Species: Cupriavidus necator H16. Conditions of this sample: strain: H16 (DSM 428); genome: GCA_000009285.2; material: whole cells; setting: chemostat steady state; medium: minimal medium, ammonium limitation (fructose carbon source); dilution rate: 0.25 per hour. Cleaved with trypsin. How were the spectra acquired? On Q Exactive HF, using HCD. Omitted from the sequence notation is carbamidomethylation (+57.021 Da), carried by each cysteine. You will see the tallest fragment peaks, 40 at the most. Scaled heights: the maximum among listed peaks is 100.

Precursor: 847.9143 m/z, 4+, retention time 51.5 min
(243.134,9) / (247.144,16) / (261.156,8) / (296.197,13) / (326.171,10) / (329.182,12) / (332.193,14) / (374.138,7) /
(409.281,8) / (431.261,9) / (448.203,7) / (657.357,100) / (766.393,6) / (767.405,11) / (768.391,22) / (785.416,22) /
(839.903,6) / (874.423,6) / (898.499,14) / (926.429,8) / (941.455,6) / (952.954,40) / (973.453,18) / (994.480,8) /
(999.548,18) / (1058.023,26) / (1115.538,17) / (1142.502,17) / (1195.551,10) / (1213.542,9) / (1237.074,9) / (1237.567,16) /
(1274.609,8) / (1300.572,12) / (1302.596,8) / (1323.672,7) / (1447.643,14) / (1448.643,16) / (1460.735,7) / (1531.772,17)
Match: IEADFRFPYLAHAPM(+15.99)EPLN(+0.98)CTLQPEVAGGK
Estimated confidence: 0.90
Elemental formula: C152H230N38O46S2
Precursor error: +0.4 ppm
Protein match: Aerobic-type carbon monoxide dehydrogenase homolog, large subunit (coxL2, Q0KDS2)
Neutral mass: 3387.628 Da
Peak annotations: {"657.357": "y7", "952.954": "b16^2", "1058.023": "b18^2", "768.391": "y8-17", "785.416": "y8", "999.548": "y10", "1115.538": "b19^2", "1531.772": "b13", "1237.567": "b21-17^2", "332.193": "y4", "898.499": "y9", "329.182": "y7^2", "767.405": "y8-18", "326.171": "int PLN(+0.98)", "1195.551": "b20^2", "243.134": "b2", "1237.074": "b21-18^2", "431.261": "y5", "261.156": "y3", "1274.609": "y12", "1460.735": "b12", "1323.672": "b11", "374.138": "int PM(+15.99)E", "766.393": "b13^2"}